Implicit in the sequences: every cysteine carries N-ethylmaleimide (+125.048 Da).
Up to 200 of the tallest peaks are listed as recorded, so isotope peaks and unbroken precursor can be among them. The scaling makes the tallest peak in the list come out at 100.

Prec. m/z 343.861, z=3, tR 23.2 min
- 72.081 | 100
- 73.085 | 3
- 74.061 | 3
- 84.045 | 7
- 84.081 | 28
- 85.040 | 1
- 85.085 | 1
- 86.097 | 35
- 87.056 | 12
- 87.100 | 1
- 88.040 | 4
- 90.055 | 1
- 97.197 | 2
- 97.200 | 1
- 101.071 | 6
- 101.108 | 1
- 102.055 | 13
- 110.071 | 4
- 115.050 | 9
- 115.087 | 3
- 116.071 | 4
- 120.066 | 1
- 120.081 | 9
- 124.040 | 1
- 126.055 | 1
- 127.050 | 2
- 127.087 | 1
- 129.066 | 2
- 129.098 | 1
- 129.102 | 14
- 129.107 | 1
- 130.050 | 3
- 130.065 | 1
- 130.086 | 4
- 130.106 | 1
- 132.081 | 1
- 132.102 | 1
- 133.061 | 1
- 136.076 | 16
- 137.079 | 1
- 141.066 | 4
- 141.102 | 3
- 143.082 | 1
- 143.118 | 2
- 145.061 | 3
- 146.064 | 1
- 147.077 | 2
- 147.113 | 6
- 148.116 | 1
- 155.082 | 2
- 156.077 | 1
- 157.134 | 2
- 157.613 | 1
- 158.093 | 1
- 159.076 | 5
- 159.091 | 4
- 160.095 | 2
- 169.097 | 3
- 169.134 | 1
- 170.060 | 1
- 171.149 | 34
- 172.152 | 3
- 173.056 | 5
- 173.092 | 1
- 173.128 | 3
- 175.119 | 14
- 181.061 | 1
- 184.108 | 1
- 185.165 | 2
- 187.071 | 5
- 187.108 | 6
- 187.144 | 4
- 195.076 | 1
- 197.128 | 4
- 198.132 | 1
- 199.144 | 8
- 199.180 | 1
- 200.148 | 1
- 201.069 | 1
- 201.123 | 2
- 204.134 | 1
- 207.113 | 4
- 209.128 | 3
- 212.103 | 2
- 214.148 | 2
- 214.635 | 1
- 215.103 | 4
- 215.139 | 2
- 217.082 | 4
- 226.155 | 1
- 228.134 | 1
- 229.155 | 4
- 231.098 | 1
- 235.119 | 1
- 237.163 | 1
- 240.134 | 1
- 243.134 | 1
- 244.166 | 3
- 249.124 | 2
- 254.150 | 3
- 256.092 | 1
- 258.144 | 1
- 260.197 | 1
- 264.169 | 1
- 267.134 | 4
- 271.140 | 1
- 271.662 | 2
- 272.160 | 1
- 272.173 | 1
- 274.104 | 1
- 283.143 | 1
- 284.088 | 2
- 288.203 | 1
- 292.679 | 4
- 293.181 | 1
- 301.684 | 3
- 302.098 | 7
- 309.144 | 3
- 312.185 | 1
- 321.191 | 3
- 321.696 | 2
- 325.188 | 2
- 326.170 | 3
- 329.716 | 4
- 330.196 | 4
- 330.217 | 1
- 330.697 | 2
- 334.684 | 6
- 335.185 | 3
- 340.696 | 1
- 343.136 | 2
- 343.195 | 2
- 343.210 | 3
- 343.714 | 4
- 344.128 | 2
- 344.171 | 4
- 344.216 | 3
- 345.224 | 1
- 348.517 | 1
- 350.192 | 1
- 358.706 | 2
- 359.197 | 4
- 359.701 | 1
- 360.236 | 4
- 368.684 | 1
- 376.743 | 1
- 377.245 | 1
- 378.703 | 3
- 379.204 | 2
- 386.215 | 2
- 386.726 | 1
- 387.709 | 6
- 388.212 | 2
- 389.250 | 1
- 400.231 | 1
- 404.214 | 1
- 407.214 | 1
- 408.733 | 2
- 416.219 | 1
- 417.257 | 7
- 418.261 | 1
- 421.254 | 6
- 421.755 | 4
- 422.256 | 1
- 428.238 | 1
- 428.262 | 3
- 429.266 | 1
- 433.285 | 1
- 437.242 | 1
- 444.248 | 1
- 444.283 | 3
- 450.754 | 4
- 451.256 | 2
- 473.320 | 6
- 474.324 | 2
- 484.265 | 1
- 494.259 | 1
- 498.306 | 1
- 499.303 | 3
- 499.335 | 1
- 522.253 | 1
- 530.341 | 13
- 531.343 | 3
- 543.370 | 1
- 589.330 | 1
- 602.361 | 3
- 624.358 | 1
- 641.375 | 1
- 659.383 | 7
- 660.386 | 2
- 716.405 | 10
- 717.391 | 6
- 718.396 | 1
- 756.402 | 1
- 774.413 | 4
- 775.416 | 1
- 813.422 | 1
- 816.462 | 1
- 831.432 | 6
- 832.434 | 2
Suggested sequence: VVDGELK(+114.04)R (99%)
Bond coverage: 6 of 7
Protein: RNA-binding protein RO60 (rop-1, Q27274)
Taxon: Caenorhabditis elegans
Precursor neutral mass: 1028.561 Da
Specificity: one end was not made by the enzyme
Order not shown by the fragments: none
Peak labels:
ion	m/z
V immonium	72.081
V immonium 13C	73.085
E-H2O immonium	84.045
L/I immonium	86.097
L/I immonium 13C	87.100
D immonium	88.040
E immonium	102.055
int DG-CO	145.061
int DG-CO 13C	146.064
y(1)-NH3	158.093
int GE-CO	159.076
a(2)	171.149
a(2) 13C	172.152
int DG	173.056
y(1)	175.119
int GE	187.071
int VD-CO	187.108
b(2)	199.144
b(2) 13C	200.148
int VD	215.103
int EL-CO	215.139
int EL	243.134
int DGE-H2O	284.088
int DGE	302.098
y(4)-H2O^2	321.191
y(4)-H2O^2 13C	321.696
y(4)^2	330.196
y(4)^2 13C	330.697
y(5)-NH3^2	350.192
y(5)^2	358.706
y(2)-NH3	400.231
y(6)-H2O^2	407.214
y(6)^2	416.219
y(2)	417.257
y(2) 13C	418.261
y(3)	530.341
y(3) 13C	531.343
y(4)-H2O	641.375
y(4)	659.383
y(4) 13C	660.386
y(5)	716.405
y(6)-H2O	813.422
y(6)	831.432
y(6) 13C	832.434

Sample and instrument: The material is from Caenorhabditis elegans. The sample: material: whole worms; genotype: wild type; time: day 5 of adulthood; extract: diGly (K-ε-GG) peptide enrichment; treatment: vector RNAi (control). For digestion, trypsin was used. MS/MS on Q Exactive HF, fragmentation by HCD.